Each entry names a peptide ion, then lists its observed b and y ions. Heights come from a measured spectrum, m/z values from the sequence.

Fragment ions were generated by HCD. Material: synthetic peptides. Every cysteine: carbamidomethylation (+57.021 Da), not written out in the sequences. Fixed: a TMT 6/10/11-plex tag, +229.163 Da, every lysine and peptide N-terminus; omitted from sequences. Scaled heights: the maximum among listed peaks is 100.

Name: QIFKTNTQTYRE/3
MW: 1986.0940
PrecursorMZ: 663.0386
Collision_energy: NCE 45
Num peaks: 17
120.081 25 F immonium
148.060 10 y1
304.162 11 y2
358.229 100 b1
467.225 11 y3
471.313 45 b2
488.323 31 b4^2+
538.847 13 b5^2+
568.273 8 y4
595.869 29 b6^2+
618.381 17 b3
646.392 13 b7^2+
710.422 10 b8^2+
797.379 6 y6
815.444 5 y11^2+
911.422 8 y7
1012.469 9 y8

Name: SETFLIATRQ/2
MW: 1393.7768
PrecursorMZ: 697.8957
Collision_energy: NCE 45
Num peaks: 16
147.076 25 y1
303.178 9 y2
317.202 24 b1
404.225 6 y3
446.245 34 b2
475.262 9 y4
547.292 65 b3
588.346 6 y5
694.361 100 b4
701.430 6 y6
807.445 68 b5
848.499 4 y7
920.529 11 b6
949.547 6 y8
991.566 2 b7
1078.589 2 y9

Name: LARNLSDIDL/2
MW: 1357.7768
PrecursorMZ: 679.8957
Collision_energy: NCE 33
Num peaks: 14
132.102 3 y1
247.129 9 y2
343.254 3 b1
399.263 3 b5^2+
414.291 2 b2
442.779 3 b6^2+
500.293 100 b7^2+
556.835 15 b8^2+
570.393 1 b3
614.348 100 b9^2+
999.578 5 b7
1016.537 2 y9
1112.662 1 b8
1227.689 1 b9

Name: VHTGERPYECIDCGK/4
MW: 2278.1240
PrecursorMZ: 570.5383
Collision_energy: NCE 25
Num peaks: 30
217.152 2 y2^2+
233.652 3 b2^2+
284.176 3 b3^2+
297.168 31 y3^2+
329.239 2 b1
354.681 17 y4^2+
376.276 19 y1
377.208 1 b5^2+
411.223 3 y5^2+
433.297 87 y2
433.561 3 b9^3+
455.259 4 b6^2+
466.298 6 b2
486.905 55 b10^3+
491.238 2 y6^2+
524.599 5 b11^3+
562.942 84 b12^3+
585.317 5 b8^2+
593.328 69 y3
605.285 2 y13^3+
616.285 5 b13^3+
649.838 26 b9^2+
708.355 77 y4
729.854 100 b10^2+
786.396 39 b11^2+
821.439 3 y5
843.909 69 b12^2+
856.900 2 y12^2+
907.424 1 y13^2+
923.924 1 b13^2+

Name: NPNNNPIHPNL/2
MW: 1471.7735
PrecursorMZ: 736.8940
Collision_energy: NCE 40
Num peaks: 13
246.145 18 y2
343.198 25 y3
344.213 53 b1
441.266 4 b2
480.257 3 y4
555.309 14 b3
565.799 1 b8^2+
669.352 33 b4
690.393 1 y6
783.395 100 b5
880.447 23 b6
993.531 20 b7
1130.590 2 b8

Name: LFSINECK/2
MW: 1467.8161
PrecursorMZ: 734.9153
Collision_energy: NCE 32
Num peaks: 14
343.254 100 b1
376.276 29 y1
490.323 46 b2
536.306 49 y2
577.355 48 b3
665.349 25 y3
690.439 29 b4
779.392 68 y4
804.482 22 b5
892.476 27 y5
933.524 31 b6
979.508 71 y6
1093.555 12 b7
1126.576 99 y7

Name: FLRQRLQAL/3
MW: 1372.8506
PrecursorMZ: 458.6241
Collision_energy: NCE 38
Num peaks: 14
132.102 98 y1
203.139 26 y2
323.716 32 b3^2+
377.239 58 b1
387.745 9 b4^2+
442.775 4 y7^2+
444.282 8 y4
465.795 11 b5^2+
490.323 26 b2
499.317 17 y8^2+
522.337 100 b6^2+
586.367 11 b7^2+
600.383 36 y5
728.441 17 y6

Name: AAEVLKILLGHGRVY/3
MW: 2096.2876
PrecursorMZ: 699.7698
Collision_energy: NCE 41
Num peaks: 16
301.207 79 b1
372.244 34 b2
501.287 52 b3
535.852 100 b6^2+
592.394 72 b7^2+
600.355 48 b4
648.936 85 b8^2+
688.353 47 y6
705.478 37 b9^2+
713.440 26 b5
733.989 29 b10^2+
749.477 26 y11^2+
801.437 31 y7
831.029 34 b12^2+
914.521 31 y8
1027.605 34 y9

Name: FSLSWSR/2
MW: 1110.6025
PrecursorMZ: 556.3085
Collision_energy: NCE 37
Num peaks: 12
175.119 83 y1
262.151 9 y2
377.239 27 b1
448.230 7 y3
464.271 33 b2
535.262 14 y4
577.355 45 b3
648.346 11 y5
664.387 100 b4
735.378 36 y6
850.466 20 b5
937.498 28 b6

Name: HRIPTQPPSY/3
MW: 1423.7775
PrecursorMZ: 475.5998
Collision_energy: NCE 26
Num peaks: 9
182.081 22 y1
366.166 2 y3
417.761 3 b5^2+
463.219 9 y4
481.790 100 b6^2+
530.317 11 b7^2+
578.843 5 b8^2+
622.359 72 b9^2+
962.573 4 b6

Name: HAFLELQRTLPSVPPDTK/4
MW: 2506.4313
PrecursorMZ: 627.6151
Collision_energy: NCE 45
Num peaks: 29
293.171 4 b3^2+
345.205 61 y4^2+
349.713 3 b4^2+
367.229 36 b1
376.276 68 y1
393.732 65 y5^2+
414.234 13 b5^2+
438.266 30 b2
470.776 3 b6^2+
477.323 97 y2
534.806 2 b7^2+
585.335 21 b3
592.350 69 y3
612.856 10 b8^2+
642.374 4 y10^2+
663.380 11 b9^2+
689.403 100 y4
698.419 17 b4
719.922 12 b10^2+
720.425 11 y11^2+
768.448 8 b11^2+
784.454 2 y12^2+
786.456 14 y5
811.964 15 b12^2+
827.461 22 b5
940.545 10 b6
1068.604 8 b7
1069.609 4 y8
1439.842 2 y11